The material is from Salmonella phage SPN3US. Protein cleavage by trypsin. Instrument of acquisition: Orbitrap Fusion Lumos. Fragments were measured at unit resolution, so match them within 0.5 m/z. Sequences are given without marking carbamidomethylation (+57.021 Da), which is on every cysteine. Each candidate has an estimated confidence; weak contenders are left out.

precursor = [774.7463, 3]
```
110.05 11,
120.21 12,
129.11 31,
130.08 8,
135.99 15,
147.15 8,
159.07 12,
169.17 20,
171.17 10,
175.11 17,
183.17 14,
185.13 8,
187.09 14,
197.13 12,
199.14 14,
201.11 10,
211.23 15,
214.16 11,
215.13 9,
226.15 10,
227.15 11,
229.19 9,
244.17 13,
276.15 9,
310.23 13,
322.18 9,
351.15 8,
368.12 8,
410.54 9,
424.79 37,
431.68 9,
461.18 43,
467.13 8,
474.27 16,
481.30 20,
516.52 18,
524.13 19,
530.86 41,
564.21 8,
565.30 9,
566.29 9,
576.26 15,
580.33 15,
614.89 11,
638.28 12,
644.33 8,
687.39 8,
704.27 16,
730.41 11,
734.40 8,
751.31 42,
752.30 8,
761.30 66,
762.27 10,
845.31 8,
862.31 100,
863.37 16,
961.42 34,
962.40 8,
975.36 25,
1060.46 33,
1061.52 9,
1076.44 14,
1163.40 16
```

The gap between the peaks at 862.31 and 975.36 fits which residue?
The spacing of 113.05 matches leucine or isoleucine (L/I), whose residue mass is 113.08.

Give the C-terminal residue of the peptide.
Arginine, i.e. R.

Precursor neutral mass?
The m/z less the proton mass (1.00728), all multiplied by 3, is 2321.217 Da.

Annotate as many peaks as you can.
175.11	y1
276.15	y2
461.18	y4
576.26	y5
704.27	y6
761.30	y7
862.31	y8
431.68	y8++
975.36	y9
1076.44	y10
1163.40	y11
524.13	b4
638.28	b5
751.31	b6
424.79	b7++
961.42	b8
481.30	b8++
1060.46	b9
530.86	b9++
580.33	b10++
845.31	y8-NH3
614.89	b11-H2O++
110.05	imm. H
159.07	imm. W
752.30	b6 M+1
762.27	y7 M+1
863.37	y8 M+1
962.40	b8 M+1
1061.52	b9 M+1

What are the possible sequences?
WTHVNIPLVVSTITGQDGQTR
Est. probability: 0.99